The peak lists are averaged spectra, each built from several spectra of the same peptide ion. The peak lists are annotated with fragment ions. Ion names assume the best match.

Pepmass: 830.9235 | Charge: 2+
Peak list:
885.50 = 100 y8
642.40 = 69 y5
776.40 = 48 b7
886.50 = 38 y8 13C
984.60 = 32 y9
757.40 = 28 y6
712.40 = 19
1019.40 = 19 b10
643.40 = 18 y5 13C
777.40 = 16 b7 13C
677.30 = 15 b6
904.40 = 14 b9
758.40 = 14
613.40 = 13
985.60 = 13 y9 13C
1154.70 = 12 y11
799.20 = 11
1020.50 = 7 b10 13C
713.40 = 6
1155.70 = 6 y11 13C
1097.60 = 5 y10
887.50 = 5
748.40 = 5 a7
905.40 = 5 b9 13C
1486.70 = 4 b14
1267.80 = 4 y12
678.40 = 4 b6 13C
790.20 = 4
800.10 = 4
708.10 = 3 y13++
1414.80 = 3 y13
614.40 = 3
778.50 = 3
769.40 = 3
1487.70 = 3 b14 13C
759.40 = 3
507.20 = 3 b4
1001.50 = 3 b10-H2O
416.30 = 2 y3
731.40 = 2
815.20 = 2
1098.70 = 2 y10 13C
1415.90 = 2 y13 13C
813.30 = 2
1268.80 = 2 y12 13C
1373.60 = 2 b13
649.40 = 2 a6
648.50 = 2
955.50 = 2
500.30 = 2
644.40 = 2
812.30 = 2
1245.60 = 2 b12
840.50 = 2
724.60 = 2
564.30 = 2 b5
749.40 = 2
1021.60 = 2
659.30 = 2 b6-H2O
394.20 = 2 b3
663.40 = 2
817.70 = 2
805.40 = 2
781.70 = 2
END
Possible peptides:
1) VM(+15.99)M(+15.99)LGLVGADPEQLR 0.99
Formula: C70H121N19O23S2
Theoretical neutral mass: 1659.8324 Da
Intensity explained: 81%
Bonds covered: 11 of 14

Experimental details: Biological source: Rattus norvegicus. Fragmented using CID. Fragments were measured at unit resolution, so match them within 0.5 m/z.